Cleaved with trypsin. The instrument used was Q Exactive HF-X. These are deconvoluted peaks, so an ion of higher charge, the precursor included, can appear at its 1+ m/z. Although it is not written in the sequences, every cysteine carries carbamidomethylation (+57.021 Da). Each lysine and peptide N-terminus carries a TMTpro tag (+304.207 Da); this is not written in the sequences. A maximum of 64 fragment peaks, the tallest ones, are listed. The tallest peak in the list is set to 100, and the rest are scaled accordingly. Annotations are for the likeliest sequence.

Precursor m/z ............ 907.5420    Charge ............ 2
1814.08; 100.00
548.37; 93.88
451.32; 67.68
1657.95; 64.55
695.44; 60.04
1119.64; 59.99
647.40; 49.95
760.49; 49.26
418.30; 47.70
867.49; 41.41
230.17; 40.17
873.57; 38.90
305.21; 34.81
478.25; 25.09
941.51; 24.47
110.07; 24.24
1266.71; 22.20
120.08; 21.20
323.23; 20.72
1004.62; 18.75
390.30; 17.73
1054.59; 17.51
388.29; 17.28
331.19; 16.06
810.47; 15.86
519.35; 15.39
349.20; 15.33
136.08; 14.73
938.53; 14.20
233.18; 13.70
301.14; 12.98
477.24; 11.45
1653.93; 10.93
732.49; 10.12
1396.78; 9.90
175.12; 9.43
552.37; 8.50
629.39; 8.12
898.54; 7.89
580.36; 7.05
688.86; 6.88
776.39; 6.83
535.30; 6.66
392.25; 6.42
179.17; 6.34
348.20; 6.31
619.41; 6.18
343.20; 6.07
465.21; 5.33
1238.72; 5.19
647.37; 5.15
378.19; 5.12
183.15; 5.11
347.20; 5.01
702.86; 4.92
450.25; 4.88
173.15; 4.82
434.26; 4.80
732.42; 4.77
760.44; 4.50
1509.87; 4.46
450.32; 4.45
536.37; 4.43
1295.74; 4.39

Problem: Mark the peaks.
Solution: 451.32 -> y1 +K, 548.37 -> y2 +P, 695.44 -> y3 +F, 810.47 -> y4 +D, 941.51 -> y5 +M, 1054.59 -> y6 +I, 1295.74 -> y8 +QI, 1396.78 -> y9 +T, 418.30 -> b1 +L, 519.35 -> b2 +T, 647.40 -> b3 +Q, 760.49 -> b4 +I, 873.57 -> b5 +I, 1004.62 -> b6 +M, 1119.64 -> b7 +D, 1266.71 -> b8 +F, 629.39 -> b3-H2O, 390.30 -> a1, 619.41 -> a3, 732.49 -> a4, 898.54 -> precursor-H2O²⁺, 1814.08 -> precursor, 343.20 -> internal-TQI, 120.08 -> imm F, 305.21 -> intact tag

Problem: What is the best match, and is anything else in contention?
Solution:
#1 LTQIIMDFPK, 99%

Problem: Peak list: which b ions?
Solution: b1, b2, b3, b4, b5, b6, b7 and b8.